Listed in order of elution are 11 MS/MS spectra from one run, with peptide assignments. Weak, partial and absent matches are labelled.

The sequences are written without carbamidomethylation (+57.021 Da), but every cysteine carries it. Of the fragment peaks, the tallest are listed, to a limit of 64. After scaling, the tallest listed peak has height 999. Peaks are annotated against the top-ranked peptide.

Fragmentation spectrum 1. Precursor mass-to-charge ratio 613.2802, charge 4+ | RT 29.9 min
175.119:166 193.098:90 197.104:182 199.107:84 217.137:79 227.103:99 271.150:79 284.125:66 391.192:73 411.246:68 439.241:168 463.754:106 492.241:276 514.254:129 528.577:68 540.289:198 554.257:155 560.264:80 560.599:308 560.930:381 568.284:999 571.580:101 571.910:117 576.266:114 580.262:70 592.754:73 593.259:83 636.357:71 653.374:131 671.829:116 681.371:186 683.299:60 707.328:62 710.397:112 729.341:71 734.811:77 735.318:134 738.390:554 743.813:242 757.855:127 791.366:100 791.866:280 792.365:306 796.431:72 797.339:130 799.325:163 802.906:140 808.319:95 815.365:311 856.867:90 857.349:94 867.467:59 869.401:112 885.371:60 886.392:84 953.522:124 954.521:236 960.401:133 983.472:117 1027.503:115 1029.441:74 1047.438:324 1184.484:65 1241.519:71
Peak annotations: none
Match: no reliable match

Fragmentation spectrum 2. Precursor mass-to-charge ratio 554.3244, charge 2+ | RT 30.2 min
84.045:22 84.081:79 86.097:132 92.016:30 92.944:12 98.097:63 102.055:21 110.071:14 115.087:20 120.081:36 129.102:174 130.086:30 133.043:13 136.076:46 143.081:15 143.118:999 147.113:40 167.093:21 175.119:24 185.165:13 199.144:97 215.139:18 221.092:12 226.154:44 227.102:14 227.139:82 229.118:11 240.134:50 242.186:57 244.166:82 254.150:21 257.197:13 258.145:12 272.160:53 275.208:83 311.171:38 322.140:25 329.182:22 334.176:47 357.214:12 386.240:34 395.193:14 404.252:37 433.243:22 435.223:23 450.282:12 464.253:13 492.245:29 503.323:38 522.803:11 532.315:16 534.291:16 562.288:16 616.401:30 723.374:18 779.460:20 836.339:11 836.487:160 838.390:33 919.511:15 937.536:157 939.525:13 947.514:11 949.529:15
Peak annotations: none
Match: no confident match

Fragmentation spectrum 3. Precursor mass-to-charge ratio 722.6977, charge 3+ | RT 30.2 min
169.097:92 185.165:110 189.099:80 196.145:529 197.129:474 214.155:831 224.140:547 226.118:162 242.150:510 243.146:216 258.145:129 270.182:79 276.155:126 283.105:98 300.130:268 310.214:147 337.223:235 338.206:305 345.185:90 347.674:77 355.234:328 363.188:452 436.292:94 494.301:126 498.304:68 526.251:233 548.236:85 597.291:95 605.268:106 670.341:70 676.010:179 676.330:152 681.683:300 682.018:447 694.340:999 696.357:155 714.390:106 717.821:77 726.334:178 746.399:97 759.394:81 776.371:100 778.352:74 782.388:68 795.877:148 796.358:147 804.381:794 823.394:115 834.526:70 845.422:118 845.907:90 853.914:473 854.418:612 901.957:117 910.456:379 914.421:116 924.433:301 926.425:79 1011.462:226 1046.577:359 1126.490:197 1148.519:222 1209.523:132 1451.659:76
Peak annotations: none
Match: unknown

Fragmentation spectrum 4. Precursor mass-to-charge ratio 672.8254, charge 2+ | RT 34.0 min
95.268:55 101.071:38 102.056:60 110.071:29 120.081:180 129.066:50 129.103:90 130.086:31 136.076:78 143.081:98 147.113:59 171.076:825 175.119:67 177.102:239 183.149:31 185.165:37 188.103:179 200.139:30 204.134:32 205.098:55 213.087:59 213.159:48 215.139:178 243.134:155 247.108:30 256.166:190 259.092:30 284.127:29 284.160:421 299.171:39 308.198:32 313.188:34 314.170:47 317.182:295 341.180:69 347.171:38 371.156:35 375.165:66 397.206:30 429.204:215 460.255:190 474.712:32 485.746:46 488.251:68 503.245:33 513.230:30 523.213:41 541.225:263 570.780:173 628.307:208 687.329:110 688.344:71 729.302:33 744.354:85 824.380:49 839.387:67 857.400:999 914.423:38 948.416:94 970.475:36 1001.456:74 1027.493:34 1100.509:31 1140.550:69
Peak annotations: none
Match: none found

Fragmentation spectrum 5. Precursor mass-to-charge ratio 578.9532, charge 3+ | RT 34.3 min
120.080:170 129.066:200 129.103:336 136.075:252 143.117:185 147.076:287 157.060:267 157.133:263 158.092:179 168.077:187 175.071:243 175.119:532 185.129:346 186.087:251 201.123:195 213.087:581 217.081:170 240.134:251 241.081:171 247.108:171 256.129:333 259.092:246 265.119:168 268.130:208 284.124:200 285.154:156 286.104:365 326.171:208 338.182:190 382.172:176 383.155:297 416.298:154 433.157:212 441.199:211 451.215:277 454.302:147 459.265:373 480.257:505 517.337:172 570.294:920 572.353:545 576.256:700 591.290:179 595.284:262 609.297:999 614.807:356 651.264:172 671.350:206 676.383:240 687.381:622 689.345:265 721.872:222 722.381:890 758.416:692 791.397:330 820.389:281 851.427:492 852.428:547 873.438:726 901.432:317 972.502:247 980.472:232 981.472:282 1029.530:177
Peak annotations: none
Match: no reliable match
A peptide near this m/z would explain some peaks: SSEEIESAFR/2 at m/z 577.77, with 175.071 (b2), 175.119 (y1), 433.157 (b4), 480.257 (y4), 609.297 (y5), 722.381 (y6), 851.427 (y7), 980.472 (y8)

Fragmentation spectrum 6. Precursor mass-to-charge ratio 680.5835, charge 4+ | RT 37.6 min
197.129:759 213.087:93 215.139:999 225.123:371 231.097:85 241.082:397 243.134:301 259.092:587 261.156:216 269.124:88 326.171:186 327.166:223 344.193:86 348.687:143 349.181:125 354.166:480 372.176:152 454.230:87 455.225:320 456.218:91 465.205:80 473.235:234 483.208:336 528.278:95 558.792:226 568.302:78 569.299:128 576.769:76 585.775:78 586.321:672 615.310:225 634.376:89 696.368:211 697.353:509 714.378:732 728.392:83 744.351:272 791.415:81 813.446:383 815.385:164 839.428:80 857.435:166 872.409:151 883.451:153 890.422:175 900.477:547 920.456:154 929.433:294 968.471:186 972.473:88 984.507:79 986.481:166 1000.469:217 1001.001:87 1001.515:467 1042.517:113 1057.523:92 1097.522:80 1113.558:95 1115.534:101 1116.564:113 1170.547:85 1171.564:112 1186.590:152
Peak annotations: none
Match: no reliable match

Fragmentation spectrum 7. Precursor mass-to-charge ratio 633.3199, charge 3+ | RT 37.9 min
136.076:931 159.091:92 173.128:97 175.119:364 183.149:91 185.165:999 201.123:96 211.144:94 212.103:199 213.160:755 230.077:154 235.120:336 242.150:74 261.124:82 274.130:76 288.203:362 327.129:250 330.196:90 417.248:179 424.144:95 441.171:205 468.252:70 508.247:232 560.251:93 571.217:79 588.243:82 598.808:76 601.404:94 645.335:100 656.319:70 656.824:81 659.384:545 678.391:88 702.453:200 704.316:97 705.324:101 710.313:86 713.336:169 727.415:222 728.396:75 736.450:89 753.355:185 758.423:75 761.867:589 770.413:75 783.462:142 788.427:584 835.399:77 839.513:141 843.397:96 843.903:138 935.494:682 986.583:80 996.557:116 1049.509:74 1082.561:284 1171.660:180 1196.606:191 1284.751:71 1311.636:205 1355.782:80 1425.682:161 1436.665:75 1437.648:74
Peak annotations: none
Match: not identified

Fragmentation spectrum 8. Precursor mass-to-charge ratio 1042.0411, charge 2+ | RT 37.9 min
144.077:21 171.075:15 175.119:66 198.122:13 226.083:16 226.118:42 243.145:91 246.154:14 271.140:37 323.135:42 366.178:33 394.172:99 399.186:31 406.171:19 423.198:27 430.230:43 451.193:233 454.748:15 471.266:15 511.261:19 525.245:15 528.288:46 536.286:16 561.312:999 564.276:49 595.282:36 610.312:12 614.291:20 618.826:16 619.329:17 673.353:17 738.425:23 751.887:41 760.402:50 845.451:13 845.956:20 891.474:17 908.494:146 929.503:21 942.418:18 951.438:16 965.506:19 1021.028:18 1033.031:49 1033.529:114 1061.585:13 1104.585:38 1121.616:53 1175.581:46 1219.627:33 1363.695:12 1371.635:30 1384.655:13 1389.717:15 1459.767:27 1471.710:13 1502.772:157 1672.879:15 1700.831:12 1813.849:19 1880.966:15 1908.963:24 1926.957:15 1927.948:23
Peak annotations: none
Match: no confident match

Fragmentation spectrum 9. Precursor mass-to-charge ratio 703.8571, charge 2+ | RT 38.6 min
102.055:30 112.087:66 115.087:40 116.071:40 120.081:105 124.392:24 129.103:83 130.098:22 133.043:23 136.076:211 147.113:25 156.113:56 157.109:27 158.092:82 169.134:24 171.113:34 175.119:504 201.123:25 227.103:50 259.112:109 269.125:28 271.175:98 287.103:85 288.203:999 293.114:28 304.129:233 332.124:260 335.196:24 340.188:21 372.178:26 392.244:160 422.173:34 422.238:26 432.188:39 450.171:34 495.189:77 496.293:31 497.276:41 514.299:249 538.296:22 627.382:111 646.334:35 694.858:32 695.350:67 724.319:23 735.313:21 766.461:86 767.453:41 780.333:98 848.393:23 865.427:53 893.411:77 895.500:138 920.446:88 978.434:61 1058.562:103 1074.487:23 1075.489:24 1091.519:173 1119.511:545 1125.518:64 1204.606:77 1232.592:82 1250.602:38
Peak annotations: none
Match: not identified

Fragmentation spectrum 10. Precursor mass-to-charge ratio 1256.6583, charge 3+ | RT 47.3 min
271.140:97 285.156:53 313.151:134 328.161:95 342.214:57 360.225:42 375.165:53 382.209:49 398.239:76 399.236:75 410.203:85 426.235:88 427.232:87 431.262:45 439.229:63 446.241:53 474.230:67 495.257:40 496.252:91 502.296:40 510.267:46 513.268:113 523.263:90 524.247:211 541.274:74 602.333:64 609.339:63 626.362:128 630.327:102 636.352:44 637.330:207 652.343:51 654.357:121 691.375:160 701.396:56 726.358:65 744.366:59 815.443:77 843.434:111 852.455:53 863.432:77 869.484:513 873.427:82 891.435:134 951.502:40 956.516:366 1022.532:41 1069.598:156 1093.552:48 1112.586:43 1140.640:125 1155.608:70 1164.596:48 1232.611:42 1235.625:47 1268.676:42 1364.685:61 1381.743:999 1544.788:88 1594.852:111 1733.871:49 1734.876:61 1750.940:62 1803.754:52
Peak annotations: none
Match: no reliable match

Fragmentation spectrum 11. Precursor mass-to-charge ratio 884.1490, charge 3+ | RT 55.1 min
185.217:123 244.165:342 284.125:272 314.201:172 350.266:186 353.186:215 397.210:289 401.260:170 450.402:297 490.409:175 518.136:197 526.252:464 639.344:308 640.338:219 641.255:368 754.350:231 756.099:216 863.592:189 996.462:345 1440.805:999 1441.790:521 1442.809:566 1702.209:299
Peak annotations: 314.201 (y5(2+)), 1440.805 (y12), 397.210 (b4), 526.252 (b5), 284.125 (internal GPE)
Match: LGPEENSTAVLVIPEPYVDPARKR, low

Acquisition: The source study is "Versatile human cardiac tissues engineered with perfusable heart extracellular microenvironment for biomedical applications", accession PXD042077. The biological material was derived from Sus scrofa domesticus. Porcine hearts decellularized and processed to ECM hydrogel; bottom-up proteomics digestion; LC-MS/MS on Q Exactive HF. Conditions of this sample: material: decellularized heart extracellular matrix hydrogel. Digestion of the proteins employed trypsin. Tandem mass spectra were obtained on Q Exactive HF by means of HCD fragmentation.